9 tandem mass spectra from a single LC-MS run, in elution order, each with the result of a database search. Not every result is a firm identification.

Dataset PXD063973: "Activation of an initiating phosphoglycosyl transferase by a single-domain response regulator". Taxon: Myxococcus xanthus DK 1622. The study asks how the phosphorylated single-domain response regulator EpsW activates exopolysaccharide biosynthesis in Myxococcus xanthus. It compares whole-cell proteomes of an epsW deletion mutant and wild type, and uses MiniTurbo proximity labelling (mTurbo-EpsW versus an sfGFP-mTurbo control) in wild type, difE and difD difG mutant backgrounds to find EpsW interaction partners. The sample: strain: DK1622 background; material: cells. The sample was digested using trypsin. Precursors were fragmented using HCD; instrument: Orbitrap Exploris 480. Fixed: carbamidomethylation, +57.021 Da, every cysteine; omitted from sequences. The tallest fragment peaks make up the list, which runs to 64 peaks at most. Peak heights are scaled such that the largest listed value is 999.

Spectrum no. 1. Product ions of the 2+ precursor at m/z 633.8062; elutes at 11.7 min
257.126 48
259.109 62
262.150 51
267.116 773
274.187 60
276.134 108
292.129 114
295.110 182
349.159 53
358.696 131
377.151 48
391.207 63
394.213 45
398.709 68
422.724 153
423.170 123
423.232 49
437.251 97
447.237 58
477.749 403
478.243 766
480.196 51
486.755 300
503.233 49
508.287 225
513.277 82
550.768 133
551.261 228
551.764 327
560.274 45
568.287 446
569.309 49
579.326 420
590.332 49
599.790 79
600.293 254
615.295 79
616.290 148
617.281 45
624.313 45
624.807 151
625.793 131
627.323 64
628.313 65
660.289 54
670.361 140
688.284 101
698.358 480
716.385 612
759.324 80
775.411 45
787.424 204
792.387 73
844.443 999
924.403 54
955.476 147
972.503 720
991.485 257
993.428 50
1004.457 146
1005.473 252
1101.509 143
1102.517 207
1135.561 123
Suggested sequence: MYQGAHAAYVR 0.99
Fragment assignments: {"257.126": "internal QGA", "267.116": "a2", "274.187": "y2", "292.129": "internal YQ", "295.110": "b2", "358.696": "y6^2", "394.213": "y7^2", "422.724": "y8^2", "423.170": "b3", "437.251": "y3", "478.243": "y9-NH3^2", "480.196": "b4", "486.755": "y9^2", "508.287": "y4", "568.287": "y10^2", "579.326": "y5", "624.807": "p-H2O^2", "660.289": "a6", "688.284": "b6", "716.385": "y6", "759.324": "b7", "787.424": "y7", "844.443": "y8", "955.476": "y9-NH3", "972.503": "y9", "993.428": "b9", "1135.561": "y10"}

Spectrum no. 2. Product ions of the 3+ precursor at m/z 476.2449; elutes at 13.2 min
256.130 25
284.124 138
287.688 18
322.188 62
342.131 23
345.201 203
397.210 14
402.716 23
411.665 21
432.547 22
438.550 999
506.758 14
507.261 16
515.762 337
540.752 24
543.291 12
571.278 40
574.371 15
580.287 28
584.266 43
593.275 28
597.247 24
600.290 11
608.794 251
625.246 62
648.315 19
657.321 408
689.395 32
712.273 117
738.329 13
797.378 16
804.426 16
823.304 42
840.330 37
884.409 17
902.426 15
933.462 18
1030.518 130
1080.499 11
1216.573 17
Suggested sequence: IPGEPEDDRALSK 0.99
Fragment assignments: {"284.124": "internal PGE", "287.688": "y5^2", "342.131": "internal PED", "345.201": "y6^2", "397.210": "b4", "402.716": "y7^2", "438.550": "y12^3", "506.758": "y9-H2O^2", "507.261": "y9-H2O^2 13C", "515.762": "y9^2", "540.752": "b10^2", "571.278": "y10-H2O^2", "574.371": "y5", "580.287": "y10^2", "600.290": "y11-NH3^2", "608.794": "y11^2", "625.246": "internal PGEPED", "648.315": "y12-H2O^2", "657.321": "y12^2", "689.395": "y6", "738.329": "b7", "804.426": "y7", "933.462": "y8", "1030.518": "y9", "1080.499": "b10", "1216.573": "y11"}

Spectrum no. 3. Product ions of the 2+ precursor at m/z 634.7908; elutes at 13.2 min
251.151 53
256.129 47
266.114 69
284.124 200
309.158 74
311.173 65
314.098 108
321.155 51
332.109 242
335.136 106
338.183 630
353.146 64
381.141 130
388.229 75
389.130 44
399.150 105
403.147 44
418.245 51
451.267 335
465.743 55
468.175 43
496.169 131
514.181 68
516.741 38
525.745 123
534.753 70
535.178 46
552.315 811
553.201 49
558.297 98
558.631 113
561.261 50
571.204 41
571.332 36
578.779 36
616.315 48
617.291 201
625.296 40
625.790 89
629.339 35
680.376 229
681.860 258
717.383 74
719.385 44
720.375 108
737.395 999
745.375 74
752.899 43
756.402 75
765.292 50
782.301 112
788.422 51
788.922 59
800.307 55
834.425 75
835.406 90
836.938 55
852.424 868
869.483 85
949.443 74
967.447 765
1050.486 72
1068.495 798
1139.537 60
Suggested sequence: EATDDGQTLYR 0.99
Fragment assignments: {"284.124": "b3-H2O", "314.098": "internal TDD-H2O", "321.155": "y2-NH3", "332.109": "internal TDD", "338.183": "y2", "389.130": "internal TDDG", "399.150": "b4-H2O", "403.147": "internal ATDD", "451.267": "y3", "514.181": "b5-H2O", "525.745": "y9-H2O^2", "534.753": "y9^2", "552.315": "y4", "561.261": "y10-H2O^2", "571.204": "b6-H2O", "625.790": "p-H2O^2", "680.376": "y5", "719.385": "y6-H2O", "720.375": "y6-NH3", "737.395": "y6", "800.307": "b8-H2O", "852.424": "y7", "949.443": "y8-H2O", "967.447": "y8", "1050.486": "y9-H2O", "1068.495": "y9", "1139.537": "y10"}

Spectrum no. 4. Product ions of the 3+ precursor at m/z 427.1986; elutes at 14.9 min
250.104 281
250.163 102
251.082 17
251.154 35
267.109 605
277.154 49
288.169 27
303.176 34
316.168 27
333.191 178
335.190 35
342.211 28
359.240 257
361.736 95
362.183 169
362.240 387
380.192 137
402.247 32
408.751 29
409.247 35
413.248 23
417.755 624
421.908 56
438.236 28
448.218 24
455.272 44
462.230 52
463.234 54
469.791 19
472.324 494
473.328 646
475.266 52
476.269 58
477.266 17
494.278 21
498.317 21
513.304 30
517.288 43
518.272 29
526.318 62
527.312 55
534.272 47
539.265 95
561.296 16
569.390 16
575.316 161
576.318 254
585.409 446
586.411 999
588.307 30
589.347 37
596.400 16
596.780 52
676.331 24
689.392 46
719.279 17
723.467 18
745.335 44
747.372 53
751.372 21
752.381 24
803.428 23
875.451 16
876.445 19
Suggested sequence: SDSDKADLDWK 0.99
Fragment assignments: {"267.109": "b5^2", "316.168": "y2-NH3", "333.191": "y2", "438.236": "y7^2", "448.218": "y3", "539.265": "y9^2", "561.296": "y4", "596.780": "y10^2", "676.331": "y5", "719.279": "b7", "747.372": "y6", "875.451": "y7"}
Probable co-eluting peptide: EHILLAR (2+, m/z 426.26): y3 359.240, b3 380.192, y4 472.324, y5 585.409

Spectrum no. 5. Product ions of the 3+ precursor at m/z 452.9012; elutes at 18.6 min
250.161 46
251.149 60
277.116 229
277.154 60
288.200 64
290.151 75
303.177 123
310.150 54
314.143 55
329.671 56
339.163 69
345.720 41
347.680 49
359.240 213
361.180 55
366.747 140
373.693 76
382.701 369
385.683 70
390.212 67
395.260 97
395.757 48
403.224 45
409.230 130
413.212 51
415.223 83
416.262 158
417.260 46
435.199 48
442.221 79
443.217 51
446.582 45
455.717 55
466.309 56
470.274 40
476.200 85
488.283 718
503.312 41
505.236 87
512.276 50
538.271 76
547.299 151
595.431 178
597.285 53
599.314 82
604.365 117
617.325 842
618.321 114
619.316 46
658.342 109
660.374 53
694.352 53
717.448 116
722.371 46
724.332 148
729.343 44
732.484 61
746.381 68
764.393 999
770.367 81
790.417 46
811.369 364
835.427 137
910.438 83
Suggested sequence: YLGLVSGEEPHR 0.90
Fragment assignments: {"277.154": "b2", "409.230": "y3", "455.717": "y8^2", "538.271": "y4", "724.332": "y6", "811.369": "y7", "910.438": "y8"}

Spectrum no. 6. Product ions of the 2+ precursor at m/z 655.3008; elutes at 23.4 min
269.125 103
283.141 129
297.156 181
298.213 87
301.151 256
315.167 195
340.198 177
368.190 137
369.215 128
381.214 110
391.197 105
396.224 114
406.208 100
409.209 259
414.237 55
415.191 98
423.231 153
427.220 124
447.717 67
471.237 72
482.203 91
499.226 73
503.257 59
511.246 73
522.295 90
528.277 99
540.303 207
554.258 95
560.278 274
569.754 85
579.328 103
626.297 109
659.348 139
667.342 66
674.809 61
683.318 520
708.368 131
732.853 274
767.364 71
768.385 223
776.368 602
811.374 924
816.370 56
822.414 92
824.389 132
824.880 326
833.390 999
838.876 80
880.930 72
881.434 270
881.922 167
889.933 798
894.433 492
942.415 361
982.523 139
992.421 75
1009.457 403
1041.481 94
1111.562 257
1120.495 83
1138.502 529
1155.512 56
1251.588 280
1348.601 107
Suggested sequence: GPNVMPGYFGDR 0.90
Fragment assignments: {"269.125": "b3", "340.198": "a4", "368.190": "b4", "471.237": "a5", "482.203": "b5-NH3", "499.226": "b5", "569.754": "y10-NH3^2", "811.374": "y7", "816.370": "b8", "942.415": "y8", "1041.481": "y9", "1138.502": "y10-NH3", "1155.512": "y10"}
Probable co-eluting peptide: AIINSVNLEDGEERFEK (3+, m/z 655.00): b3 298.213, y4 579.328, y5 708.368, y7 894.433, y8 1009.457, y10 1251.588

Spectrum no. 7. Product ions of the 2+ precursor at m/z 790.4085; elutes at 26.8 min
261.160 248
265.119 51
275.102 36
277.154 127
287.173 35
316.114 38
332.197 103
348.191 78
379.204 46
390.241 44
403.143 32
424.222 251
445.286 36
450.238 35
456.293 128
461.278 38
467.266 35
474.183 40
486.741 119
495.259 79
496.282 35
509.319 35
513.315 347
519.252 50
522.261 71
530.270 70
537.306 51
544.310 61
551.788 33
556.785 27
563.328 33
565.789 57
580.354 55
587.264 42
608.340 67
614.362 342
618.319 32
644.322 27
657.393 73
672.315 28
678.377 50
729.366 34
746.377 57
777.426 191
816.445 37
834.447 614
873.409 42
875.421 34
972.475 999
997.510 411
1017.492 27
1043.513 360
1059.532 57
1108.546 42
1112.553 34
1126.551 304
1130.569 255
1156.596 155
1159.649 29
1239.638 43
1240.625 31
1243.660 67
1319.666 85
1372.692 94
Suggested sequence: FLYLAPEQVSQER 0.99
Fragment assignments: {"261.160": "b2", "277.154": "internal LY", "348.191": "internal YLA", "390.241": "internal LYL", "424.222": "b3", "461.278": "internal LYLA", "486.741": "y8^2", "519.252": "y4", "522.261": "y9^2", "537.306": "b4", "580.354": "a5", "608.340": "b5", "618.319": "y5", "746.377": "y6", "834.447": "b7", "875.421": "y7", "972.475": "y8", "1043.513": "y9", "1156.596": "y10", "1319.666": "y11"}
Probable co-eluting peptide: TKGTGVISAEDAIEYGYTGPALR (3+, m/z 790.40): b3 287.173, y4 456.293, y5 513.315, b6 544.310, y6 614.362, b7 657.393, y7 777.426, y9 997.510, b11 1059.532, y10 1126.551, b12 1130.569, y11 1239.638, b13 1243.660, b14 1372.692

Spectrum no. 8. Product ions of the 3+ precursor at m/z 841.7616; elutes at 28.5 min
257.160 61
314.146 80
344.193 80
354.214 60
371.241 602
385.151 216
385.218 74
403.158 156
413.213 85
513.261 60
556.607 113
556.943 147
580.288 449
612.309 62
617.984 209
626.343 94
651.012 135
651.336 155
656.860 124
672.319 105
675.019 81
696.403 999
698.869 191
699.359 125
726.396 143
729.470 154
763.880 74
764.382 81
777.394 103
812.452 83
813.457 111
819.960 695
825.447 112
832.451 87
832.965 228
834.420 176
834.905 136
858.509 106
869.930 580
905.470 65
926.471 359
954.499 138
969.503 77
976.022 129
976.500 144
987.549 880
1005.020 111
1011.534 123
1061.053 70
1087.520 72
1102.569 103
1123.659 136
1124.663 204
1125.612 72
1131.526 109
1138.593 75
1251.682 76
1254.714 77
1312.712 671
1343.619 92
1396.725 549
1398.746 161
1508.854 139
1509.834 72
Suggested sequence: ESWLAQGGQAVPVLDCTQVVHTK 0.60
Fragment assignments: {"385.151": "b3-H2O", "385.218": "y3", "403.158": "b3", "698.869": "y12^2", "812.452": "y7", "954.499": "y8-H2O", "1061.053": "y20^2", "1087.520": "y9", "1396.725": "y12"}

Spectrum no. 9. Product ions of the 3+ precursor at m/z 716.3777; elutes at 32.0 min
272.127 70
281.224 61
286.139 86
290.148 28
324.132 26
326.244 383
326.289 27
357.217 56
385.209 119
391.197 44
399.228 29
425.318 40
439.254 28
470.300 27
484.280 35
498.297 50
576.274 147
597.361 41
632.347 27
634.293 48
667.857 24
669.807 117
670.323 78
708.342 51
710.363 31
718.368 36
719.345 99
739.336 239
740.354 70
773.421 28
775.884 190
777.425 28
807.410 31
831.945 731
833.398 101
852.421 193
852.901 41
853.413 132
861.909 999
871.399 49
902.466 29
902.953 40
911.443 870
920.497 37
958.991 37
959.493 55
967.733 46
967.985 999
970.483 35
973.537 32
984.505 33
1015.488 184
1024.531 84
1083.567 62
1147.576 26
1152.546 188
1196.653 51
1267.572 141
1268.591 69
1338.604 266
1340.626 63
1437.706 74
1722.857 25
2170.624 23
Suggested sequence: VLLVGDLVADHYIYGQTDR 0.99
Fragment assignments: {"272.127": "internal VGD", "286.139": "internal GDL", "290.148": "y2", "324.132": "internal ADH", "326.244": "b3", "385.209": "internal LVGD", "391.197": "y3", "576.274": "y5", "597.361": "b6", "634.293": "y10^2", "669.807": "y11^2", "719.345": "y12^2", "739.336": "y6", "775.884": "y13^2", "777.425": "b14-H2O^2", "833.398": "y14^2", "852.421": "y7", "852.901": "y15-H2O^2", "861.909": "y15^2", "911.443": "y16^2", "967.985": "y17^2", "1015.488": "y8", "1024.531": "y18^2", "1152.546": "y9", "1267.572": "y10", "1338.604": "y11"}